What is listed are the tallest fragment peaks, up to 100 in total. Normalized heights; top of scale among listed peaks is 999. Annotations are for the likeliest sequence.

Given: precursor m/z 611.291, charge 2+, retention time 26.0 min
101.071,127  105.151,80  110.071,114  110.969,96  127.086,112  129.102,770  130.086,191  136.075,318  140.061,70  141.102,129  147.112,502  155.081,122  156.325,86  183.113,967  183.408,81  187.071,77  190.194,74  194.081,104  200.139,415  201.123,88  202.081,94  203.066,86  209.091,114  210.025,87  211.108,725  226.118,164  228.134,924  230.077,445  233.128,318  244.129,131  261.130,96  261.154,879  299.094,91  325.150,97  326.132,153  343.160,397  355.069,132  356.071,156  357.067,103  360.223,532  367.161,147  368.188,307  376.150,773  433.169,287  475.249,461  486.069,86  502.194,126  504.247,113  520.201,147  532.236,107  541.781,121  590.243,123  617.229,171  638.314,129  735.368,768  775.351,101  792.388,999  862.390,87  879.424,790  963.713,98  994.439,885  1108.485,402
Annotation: y1 +K = 147.112; y2 +N = 261.154; y3 +V = 360.223; y4 +D = 475.249; y5 +Y = 638.314; y6 +P = 735.368; y6^2+ = 368.188; y7 +G = 792.388; y8 +S = 879.424; y9 +D = 994.439; y10 +N = 1108.485; b2 +LN = 228.134; b3 +D = 343.160; y1-H2O = 129.102; y1-NH3 = 130.086; y2-NH3 = 244.129; y7-NH3 = 775.351; y8-NH3 = 862.390; b2-NH3 = 211.108; b3-H2O = 325.150; b3-NH3 = 326.132; a2 = 200.139; int. GP-CO = 127.086; int. GP = 155.081; int. ND-CO = 202.081; int. DS = 203.066; int. ND = 230.077; int. PYD = 376.150; int. GPYD = 433.169; imm Y = 136.075
Call: LNDSGPYDVNK
Estimated confidence: firm
PTMs: none | Formula: C52H80N14O20 | Bonds covered: 10 of 10 | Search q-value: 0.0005 | Residues whose order the peaks leave open: none

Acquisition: Proteolysis: trypsin. Source instrument: Q Exactive.